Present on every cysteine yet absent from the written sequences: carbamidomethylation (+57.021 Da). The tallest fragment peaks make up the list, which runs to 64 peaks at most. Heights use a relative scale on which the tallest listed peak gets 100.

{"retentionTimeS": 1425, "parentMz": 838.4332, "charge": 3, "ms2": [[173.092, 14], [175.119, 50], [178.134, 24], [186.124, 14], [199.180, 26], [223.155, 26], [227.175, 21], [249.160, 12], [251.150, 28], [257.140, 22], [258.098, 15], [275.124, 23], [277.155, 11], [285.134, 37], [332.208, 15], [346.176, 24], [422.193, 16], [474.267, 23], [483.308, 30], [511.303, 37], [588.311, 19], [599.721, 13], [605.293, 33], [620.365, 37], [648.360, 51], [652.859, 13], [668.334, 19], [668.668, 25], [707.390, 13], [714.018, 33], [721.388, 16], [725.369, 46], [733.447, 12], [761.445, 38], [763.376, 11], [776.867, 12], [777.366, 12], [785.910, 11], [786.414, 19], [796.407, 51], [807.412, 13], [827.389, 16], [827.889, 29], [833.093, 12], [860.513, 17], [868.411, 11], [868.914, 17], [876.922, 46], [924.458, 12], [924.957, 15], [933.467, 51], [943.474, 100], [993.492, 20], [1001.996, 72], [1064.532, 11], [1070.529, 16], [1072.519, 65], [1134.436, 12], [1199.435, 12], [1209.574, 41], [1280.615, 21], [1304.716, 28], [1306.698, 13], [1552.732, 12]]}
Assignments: y1+ = 175.12 | a2+ = 199.18 | HI-CO internal = 223.16 | b2+ = 227.18 | HI internal = 251.15 | FH-CO internal = 257.14 | HH internal = 275.12 | FH internal = 285.13 | FHH internal = 422.19 | y4+ = 474.27 | a4+ = 483.31 | b4+ = 511.30 | y5+ = 588.31 | y10++ = 605.29 | a5+ = 620.37 | b5+ = 648.36 | b12++ = 652.86 | y19+++ = 714.02 | b13++ = 721.39 | y6+ = 725.37 | a6+ = 733.45 | b6+ = 761.45 | y14++ = 776.87 | y14++ M+1 = 777.37 | b14++ = 785.91 | b14++ M+1 = 786.41 | y7+ = 796.41 | y15++ = 827.39 | y15++ M+1 = 827.89 | b7+ = 860.51 | y16-NH3++ = 868.41 | y16-NH3++ M+1 = 868.91 | y16++ = 876.92 | y17-H2O++ = 924.46 | y17-NH3++ = 924.96 | y17++ = 933.47 | y8+ = 943.47 | y18++ = 1002.00 | y19++ = 1070.53 | y9+ = 1072.52 | y10+ = 1209.57 | y11+ = 1280.62 | b12+ = 1304.72 | y14+ = 1552.73
Sequence: LLFHHIVTSANAHEFAHNGIER (99%)
Mods: none; Elemental formula: C113H169N35O31; Error: +2.1 ppm; Explained intensity: 81%; Bonds covered: 16 of 21; Species: Aliivibrio salmonicida; Residues the ladder does not order: S9-N11, G19-E21

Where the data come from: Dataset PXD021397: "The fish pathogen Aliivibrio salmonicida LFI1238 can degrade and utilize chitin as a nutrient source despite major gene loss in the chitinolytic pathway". The specimen is from Aliivibrio salmonicida LFI1238. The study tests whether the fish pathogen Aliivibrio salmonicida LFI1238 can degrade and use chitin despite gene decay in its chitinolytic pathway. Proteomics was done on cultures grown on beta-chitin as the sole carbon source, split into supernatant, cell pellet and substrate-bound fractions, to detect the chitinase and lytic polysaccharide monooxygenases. Recorded for this sample: strain: LFI1238; medium: minimal medium with 1% beta-chitin as sole carbon source; time: mid-exponential phase. Protease for the digest: trypsin. Tandem mass spectra were obtained on Q Exactive by means of HCD fragmentation.